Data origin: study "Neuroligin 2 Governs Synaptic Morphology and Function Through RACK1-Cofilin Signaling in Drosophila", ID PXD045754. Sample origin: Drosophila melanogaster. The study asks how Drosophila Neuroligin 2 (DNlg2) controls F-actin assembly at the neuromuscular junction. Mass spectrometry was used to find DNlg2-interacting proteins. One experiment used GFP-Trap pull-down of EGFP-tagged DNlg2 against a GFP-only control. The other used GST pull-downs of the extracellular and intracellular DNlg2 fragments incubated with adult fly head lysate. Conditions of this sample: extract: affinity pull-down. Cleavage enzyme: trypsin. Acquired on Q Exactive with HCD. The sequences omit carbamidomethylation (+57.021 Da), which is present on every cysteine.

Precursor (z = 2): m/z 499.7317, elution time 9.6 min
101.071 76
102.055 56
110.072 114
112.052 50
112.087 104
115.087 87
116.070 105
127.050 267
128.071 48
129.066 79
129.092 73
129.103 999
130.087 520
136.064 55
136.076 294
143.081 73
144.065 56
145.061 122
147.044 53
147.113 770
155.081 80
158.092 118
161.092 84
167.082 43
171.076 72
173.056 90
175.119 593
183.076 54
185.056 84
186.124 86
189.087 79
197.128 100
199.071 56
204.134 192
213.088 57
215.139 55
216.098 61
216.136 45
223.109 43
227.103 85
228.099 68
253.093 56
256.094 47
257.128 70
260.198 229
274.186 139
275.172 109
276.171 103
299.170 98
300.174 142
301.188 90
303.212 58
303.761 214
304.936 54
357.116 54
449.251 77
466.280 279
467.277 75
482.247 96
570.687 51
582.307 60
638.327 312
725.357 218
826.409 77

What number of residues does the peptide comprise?
Number of residues: 9.

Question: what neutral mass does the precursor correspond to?
The neutral mass is 997.449 Da, from (m/z − 1.00728) × 2.

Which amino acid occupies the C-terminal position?
Arginine, symbol R.

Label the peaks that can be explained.
- 175.119: y1 +R
- 303.212: y2 +K
- 466.280: y3 +Y
- 638.327: y5 +GD
- 725.357: y6 +S
- 826.409: y7 +T
- 173.056: b2 +GD
- 158.092: y1-17
- 449.251: y3-17
- 256.094: b3-18
- 145.061: a2
- 112.087: imm R-17
- 136.076: imm Y

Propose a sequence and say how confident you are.
GDTSGDYKR
ID confidence: high, 99%

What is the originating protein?
Isoform c of Annexin B9 (AnxB9, P22464-3), residues 308 to 316.